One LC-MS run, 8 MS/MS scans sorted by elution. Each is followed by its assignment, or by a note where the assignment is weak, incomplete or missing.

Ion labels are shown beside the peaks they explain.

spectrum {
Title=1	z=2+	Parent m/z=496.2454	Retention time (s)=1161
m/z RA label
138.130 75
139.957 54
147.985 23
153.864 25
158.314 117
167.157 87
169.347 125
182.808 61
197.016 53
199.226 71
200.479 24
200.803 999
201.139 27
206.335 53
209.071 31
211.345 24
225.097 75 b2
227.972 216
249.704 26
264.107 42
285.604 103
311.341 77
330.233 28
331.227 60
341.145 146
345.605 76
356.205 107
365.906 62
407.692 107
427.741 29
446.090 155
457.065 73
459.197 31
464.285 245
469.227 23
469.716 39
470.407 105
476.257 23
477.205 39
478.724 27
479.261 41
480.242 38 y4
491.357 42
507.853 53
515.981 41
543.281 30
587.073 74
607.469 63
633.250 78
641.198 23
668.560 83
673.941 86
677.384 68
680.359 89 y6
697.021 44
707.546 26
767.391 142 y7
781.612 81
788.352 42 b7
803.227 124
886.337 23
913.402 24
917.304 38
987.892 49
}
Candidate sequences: {"SHSSLFEGK": "low"}

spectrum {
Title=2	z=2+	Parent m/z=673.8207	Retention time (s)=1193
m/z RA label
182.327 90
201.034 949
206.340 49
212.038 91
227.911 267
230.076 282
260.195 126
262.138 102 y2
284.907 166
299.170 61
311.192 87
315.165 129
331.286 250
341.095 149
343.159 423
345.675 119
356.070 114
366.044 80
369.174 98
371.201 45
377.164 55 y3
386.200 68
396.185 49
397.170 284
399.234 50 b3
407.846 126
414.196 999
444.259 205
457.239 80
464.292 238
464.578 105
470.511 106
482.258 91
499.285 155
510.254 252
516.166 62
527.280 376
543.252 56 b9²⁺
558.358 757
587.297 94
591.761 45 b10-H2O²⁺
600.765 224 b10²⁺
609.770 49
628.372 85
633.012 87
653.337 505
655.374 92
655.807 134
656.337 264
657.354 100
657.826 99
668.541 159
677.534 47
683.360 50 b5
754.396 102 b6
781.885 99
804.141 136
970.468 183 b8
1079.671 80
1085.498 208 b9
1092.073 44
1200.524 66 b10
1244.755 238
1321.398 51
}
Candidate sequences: {"RLEFHATN(+0.98)DN(+0.98)K": "moderate"}

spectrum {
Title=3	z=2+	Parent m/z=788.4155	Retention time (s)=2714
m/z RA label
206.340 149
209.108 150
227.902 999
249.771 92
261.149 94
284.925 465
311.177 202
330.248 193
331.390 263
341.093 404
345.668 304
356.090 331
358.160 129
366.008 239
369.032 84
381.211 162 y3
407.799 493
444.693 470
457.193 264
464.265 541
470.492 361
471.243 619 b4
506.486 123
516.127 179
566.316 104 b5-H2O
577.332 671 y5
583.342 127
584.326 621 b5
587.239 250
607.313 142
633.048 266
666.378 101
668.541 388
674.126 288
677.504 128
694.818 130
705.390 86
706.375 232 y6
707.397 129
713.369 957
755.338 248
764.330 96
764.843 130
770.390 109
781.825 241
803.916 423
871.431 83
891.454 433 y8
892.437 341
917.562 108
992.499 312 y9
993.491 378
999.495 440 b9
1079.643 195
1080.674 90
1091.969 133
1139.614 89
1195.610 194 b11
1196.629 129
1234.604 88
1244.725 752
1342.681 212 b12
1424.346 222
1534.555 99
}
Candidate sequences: {"VLEQ(+0.98)LTGQQ(+0.98)PVFSK": "low", "VLEQ(+0.98)LTGQ(+0.98)QPVFSK": "low", "VLEQLTGQ(+0.98)Q(+0.98)PVFSK": "very low"}

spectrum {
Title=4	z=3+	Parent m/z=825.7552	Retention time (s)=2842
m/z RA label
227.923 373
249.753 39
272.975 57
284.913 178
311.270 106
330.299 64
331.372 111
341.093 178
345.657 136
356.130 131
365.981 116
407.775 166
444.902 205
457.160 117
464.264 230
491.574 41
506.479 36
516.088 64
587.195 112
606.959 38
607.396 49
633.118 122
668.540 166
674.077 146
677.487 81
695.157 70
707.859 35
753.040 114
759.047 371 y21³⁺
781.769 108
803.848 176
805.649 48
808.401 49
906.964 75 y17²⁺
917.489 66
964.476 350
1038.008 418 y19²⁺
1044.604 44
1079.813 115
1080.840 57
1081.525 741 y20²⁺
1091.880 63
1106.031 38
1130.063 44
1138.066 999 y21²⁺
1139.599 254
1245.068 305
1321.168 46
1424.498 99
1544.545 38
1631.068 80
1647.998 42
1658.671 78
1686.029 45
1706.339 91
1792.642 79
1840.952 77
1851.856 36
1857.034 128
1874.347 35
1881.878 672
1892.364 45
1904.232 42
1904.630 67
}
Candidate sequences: {"SILSFDSDVLVTDIADADKEPPK": "low"}

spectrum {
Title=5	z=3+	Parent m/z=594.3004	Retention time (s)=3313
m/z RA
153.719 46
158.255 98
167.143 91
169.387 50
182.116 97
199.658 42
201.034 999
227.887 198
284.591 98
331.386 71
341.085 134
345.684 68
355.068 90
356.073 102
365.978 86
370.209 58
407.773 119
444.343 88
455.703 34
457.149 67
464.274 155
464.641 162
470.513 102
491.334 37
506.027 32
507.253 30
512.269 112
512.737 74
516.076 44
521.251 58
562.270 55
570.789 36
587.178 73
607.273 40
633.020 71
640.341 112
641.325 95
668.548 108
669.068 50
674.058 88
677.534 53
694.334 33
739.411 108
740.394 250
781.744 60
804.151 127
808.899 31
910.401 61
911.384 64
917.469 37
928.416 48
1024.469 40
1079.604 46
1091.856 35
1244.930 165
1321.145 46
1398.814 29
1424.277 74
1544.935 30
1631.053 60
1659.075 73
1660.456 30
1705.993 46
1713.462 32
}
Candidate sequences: no peptide assigned

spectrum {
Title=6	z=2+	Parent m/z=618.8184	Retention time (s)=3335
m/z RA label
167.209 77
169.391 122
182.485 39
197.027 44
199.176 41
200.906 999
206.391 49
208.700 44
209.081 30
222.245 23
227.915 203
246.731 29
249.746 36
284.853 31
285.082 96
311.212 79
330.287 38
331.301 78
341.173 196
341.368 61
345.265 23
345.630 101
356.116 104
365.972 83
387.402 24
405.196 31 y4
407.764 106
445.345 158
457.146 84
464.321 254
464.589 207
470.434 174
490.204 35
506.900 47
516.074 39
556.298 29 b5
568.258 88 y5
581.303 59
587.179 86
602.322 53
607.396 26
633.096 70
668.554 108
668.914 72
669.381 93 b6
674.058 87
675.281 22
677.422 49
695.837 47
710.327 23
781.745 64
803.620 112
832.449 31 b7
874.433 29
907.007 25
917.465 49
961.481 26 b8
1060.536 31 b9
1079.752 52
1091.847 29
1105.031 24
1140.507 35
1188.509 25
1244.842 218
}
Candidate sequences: {"LVDEVIYEVTG": "moderate"}

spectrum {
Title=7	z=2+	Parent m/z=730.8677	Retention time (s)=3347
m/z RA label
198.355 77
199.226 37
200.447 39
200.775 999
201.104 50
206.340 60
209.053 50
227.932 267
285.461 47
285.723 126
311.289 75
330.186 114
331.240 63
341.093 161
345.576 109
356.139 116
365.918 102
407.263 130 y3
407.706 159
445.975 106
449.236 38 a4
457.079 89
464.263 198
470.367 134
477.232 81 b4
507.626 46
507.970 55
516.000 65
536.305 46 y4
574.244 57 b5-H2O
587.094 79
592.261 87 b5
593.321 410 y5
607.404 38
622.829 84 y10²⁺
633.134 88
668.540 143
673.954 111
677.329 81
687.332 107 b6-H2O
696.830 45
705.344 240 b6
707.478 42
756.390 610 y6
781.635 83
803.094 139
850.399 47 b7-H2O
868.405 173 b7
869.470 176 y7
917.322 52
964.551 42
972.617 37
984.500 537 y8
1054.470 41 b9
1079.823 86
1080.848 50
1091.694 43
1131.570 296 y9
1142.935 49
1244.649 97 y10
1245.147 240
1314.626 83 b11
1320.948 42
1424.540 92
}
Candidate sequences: {"TDLFN(+0.98)IYGEFLK": "very high"}

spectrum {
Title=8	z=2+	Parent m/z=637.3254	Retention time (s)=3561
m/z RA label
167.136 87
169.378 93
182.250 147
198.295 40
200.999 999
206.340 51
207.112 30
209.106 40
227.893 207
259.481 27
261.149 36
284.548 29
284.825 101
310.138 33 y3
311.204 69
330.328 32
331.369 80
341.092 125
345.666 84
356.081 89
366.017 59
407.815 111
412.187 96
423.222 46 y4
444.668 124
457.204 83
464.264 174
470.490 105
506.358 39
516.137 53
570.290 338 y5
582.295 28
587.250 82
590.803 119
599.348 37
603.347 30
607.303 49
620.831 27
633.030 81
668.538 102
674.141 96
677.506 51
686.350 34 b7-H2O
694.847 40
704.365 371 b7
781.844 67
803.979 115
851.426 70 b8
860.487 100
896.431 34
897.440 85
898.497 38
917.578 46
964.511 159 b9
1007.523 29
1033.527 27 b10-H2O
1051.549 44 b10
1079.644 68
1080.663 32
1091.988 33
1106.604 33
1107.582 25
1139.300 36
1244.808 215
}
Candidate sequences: {"LFGTDAVFLSFG": "moderate"}

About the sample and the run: The biological material was derived from Bombyx mori. Proteins were proteolysed with trypsin. For these measurements the instrument was LTQ Orbitrap.